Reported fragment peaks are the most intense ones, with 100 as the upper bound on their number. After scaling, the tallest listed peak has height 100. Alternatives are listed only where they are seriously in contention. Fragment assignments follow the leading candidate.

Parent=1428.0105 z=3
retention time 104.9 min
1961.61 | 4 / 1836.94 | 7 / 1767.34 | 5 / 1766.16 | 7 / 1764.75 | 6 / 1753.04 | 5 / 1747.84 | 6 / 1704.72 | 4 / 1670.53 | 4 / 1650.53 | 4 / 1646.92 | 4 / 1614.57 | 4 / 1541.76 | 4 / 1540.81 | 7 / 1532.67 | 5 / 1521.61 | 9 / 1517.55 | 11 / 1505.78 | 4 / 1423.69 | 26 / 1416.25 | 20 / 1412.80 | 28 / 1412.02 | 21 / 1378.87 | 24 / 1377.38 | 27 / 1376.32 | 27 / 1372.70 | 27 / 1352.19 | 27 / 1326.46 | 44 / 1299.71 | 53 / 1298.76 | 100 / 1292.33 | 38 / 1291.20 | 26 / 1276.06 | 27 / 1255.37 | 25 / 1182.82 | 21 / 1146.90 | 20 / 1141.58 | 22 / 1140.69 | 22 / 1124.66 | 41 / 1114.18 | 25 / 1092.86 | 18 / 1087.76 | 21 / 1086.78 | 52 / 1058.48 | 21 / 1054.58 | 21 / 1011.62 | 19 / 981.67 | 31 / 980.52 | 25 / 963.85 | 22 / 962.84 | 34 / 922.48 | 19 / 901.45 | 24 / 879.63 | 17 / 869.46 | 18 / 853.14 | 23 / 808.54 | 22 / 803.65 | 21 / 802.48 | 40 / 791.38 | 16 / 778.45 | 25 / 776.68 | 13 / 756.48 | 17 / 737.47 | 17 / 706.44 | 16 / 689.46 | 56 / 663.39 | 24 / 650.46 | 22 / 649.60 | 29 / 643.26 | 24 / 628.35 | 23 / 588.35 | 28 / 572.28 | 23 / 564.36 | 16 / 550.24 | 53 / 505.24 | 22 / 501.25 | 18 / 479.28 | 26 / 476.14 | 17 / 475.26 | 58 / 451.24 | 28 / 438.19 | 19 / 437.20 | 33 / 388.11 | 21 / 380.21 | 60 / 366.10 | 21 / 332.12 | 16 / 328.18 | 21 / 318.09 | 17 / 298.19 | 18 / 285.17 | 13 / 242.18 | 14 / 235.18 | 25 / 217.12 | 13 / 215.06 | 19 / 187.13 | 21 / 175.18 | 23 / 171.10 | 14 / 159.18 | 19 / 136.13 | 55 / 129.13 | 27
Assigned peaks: {"136.13": "immonium Y", "175.18": "y1+", "217.12": "b2+", "380.21": "b3+", "451.24": "a4+ or y8++", "475.26": "y4+", "476.14": "y4+ isotope", "479.28": "b4+", "550.24": "b5+", "588.35": "y5+", "663.39": "b6+", "689.46": "y6+", "778.45": "b7+", "802.48": "y7+", "803.65": "y7+ isotope", "808.54": "y22+++", "853.14": "y15++", "901.45": "y8+", "1054.58": "b9+", "1291.20": "y24++", "1299.71": "y12+", "1326.46": "y25++", "1412.80": "y13+", "1540.81": "b28++", "1670.53": "y31-H2O++", "1704.72": "y15+", "1753.04": "y32++"}
Candidates, best first:
1. LCYVALDFEQEM[+15.9949]ATAASSSSLEKSYELPDGQ[+0.9840]VITIGNER (confidence 0.50)
2. LCYVALDFEQEM[+15.9949]ATAASSSSLEKSYELPDGQVITIGNER picked at isotope +1 (confidence 0.05)

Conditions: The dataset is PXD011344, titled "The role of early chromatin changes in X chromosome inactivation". Organism(s): Mus musculus. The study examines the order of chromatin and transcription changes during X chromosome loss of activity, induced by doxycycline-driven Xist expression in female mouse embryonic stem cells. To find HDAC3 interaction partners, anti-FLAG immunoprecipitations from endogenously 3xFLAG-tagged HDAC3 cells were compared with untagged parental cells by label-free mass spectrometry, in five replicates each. Sample details: strain: TX1072 female embryonic stem cell line or derived clone; material: embryonic stem cell nuclear extract; extract: anti-FLAG immunoprecipitation, on-bead digest. The proteins had been digested by trypsin. The measurements used Orbitrap Fusion as the mass spectrometer and HCD for fragmentation. Fragment tolerance: 0.5 m/z.